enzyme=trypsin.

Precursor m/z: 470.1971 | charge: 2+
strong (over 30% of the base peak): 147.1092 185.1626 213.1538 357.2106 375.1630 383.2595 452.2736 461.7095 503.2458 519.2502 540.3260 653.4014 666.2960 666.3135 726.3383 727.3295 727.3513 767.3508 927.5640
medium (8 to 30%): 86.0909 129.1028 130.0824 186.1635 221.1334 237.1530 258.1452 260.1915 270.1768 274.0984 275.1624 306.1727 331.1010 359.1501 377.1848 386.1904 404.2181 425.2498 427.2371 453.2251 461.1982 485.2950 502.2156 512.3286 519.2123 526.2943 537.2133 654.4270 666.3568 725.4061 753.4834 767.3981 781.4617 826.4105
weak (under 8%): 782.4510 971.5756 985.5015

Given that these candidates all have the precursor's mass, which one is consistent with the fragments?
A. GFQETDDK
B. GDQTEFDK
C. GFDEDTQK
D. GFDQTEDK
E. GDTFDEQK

Result: E, GDTFDEQK. Matched b and y ion counts: 0 for A, 1 for B, 0 for C, 0 for D and 5 for E.

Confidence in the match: 90%
Annotation:
| m/z | ion |
|---|---|
| 404.2181 | y_3 |
| 519.2502 | y_4 |
| 666.3135 | y_5 |
| 767.3508 | y_6 |
| 274.0984 | b_3 |
| 129.1028 | y_1-H2O |
| 258.1452 | y_2-NH3 |
| 502.2156 | y_4-NH3 |
| 461.1982 | parent-H2O^2+ |